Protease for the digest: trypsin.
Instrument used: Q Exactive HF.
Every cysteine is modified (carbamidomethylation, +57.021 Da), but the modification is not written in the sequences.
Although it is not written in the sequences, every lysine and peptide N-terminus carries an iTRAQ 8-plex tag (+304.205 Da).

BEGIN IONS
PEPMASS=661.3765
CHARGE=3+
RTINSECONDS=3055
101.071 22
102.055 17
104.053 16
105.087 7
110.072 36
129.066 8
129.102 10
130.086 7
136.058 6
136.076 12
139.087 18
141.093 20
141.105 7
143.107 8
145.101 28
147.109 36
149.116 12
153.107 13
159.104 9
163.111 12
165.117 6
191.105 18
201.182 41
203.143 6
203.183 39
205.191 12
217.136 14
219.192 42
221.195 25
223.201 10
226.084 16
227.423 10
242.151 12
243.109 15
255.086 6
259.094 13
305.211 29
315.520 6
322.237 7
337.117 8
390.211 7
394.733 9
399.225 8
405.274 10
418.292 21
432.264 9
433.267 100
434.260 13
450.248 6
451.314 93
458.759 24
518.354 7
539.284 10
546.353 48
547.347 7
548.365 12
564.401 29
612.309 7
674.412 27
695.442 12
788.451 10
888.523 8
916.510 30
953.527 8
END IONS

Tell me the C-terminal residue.
It is lysine (K).

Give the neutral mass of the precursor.
1981.108 Da [(m/z − 1.00728) × 3].

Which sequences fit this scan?
QIQNQLEEMLK
Estimated probability: 99%

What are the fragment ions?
{"Q immonium": 101.071, "E immonium": 102.055, "M immonium": 104.053, "whole tag": 305.211, "a(1)": 405.274, "b(1)": 433.267, "y(1)": 451.314, "a(2)": 518.354, "b(2)": 546.353, "y(2)": 564.401, "b(3)": 674.412, "y(3)": 695.442, "b(4)": 788.451, "b(5)": 916.510, "y(5)": 953.527}

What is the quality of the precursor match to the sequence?
Since the calculated m/z is 661.3782, the error works out to -2.6 ppm.

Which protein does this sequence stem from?
BAR/IMD domain-containing adapter protein 2 (A0A8C2PCP1), residues 85 to 95 (other genes whose proteins hold it: 5).

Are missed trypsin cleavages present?
None present.

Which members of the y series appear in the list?
y1, y2, y3 and y5.